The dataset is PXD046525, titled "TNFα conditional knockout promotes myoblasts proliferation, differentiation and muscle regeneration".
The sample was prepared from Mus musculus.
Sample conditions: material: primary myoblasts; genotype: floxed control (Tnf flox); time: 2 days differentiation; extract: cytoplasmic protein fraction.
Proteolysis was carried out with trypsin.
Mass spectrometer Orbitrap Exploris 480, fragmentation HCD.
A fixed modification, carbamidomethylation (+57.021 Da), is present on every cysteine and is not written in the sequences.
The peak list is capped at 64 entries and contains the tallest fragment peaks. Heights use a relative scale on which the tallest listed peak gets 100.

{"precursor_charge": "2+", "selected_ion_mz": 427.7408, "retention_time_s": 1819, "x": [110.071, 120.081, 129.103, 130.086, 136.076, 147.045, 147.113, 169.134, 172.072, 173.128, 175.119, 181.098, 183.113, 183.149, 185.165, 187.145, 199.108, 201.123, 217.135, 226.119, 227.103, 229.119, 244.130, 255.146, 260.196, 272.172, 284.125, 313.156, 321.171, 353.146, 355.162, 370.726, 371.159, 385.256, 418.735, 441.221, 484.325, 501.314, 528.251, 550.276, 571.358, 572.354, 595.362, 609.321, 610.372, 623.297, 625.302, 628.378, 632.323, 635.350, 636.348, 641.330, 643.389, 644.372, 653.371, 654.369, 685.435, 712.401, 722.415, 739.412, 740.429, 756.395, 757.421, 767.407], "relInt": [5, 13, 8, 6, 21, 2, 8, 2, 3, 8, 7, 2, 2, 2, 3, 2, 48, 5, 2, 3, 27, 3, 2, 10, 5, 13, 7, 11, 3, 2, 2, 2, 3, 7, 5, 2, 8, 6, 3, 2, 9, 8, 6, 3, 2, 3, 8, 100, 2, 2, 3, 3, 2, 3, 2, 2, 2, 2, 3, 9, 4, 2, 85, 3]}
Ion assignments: 175.119: y1; 199.108: a2; 226.119: int(GSV-18); 227.103: b2; 244.130: int(GSV); 255.146: y2-17; 272.172: y2; 284.125: b3; 353.146: b4-18; 371.159: b4; 385.256: y3; 418.735: parent-18^2+; 484.325: y4; 571.358: y5; 610.372: y6-18; 628.378: y6; 739.412: y7-18; 757.421: y7
Possible sequences:
* PEGSVIPR (near certain, 99%)
PTMs: none; Molecular formula: C37H63N11O12; Mass error: +1.5 ppm; Bond coverage: 7 of 7; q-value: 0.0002; Taxon: Mus musculus; Measured neutral mass: 853.467 Da; Specificity: one end was not made by the enzyme; Residues the ladder does not order: none